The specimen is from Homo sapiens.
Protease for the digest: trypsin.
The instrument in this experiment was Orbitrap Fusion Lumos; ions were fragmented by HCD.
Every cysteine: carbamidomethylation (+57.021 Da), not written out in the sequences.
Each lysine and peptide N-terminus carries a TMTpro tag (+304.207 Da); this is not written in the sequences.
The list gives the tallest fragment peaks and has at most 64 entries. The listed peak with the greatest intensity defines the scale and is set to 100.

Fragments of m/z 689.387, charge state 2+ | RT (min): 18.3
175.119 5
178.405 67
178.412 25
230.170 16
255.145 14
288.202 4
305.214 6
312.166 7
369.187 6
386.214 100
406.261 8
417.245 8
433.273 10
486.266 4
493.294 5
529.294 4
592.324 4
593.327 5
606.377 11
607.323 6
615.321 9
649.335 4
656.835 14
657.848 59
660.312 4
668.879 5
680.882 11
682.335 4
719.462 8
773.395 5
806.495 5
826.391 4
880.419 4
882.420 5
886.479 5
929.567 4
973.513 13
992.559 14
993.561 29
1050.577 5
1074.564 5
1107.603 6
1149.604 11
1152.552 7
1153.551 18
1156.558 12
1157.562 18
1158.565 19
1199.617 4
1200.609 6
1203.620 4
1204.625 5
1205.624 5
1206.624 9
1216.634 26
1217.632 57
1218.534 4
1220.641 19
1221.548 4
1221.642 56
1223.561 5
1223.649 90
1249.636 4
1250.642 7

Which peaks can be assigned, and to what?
[(175.119, "y1"), (386.214, "y4"), (406.261, "b1"), (493.294, "b2"), (606.377, "b3"), (719.462, "b4"), (806.495, "b5"), (992.559, "b7"), (255.145, "y2-NH3"), (312.166, "y3-NH3"), (369.187, "y4-NH3"), (305.214, "whole tag")]

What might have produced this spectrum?
TSLLSADGGPR
Posterior probability: 0.99

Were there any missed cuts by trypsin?
Count: 0.